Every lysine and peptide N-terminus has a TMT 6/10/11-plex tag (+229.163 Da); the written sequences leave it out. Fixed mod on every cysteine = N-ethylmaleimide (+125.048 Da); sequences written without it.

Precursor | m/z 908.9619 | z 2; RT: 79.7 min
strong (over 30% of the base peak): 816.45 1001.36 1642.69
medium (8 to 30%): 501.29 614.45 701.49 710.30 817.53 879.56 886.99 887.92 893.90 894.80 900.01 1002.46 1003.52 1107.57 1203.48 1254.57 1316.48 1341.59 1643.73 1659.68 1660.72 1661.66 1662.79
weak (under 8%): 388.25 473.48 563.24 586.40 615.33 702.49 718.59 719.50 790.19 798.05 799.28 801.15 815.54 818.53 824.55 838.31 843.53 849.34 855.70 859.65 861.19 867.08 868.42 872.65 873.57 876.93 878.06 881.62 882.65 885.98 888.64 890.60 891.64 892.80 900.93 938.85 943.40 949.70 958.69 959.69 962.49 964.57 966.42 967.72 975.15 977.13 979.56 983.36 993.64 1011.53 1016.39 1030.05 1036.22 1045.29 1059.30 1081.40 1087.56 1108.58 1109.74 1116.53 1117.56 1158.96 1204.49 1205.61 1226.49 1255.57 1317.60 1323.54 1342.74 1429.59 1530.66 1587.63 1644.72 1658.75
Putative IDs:
1. GTLLSDYQFSWDR	confident, 99%
Mods: only the fixed ones; Bonds covered: 11 of 12; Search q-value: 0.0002; From protein: Probable arginine--tRNA ligase, mitochondrial (Rars2, Q3U186); Measured neutral mass: 1815.909 Da
Labelled peaks: y_7 (1001.36), b_6 (816.45), b_12 (1642.69), y_9 (1203.48), y_7 isotope (1002.46), precursor-H2O^2+ (900.01), b_8 (1107.57), y_10 (1316.48), b_4 (614.45), b_3 (501.29), b_9 (1254.57), y_5 (710.30), b_6 isotope (817.53), b_10 (1341.59), b_12 isotope (1643.73), b_5 (701.49), y_8 (1116.53), y_11 (1429.59), b_2 (388.25), b_7 (979.56), y_4 (563.24), y_6 (838.31), y_9 isotope (1204.49), b_8 isotope (1108.58), y_12 (1530.66), b_9 isotope (1255.57), y_8 isotope (1117.56), b_5 isotope (702.49), a_4 (586.40), b_4 isotope (615.33), y_7-H2O (983.36), y_10 isotope (1317.60), b_10 isotope (1342.74)

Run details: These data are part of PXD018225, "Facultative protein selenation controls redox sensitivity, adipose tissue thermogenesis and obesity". Sample source (organism): Mus musculus. The protease used was trypsin. MS/MS on LTQ Orbitrap Velos, fragmentation by CID. Fragments were measured at unit resolution, so match them within 0.5 m/z.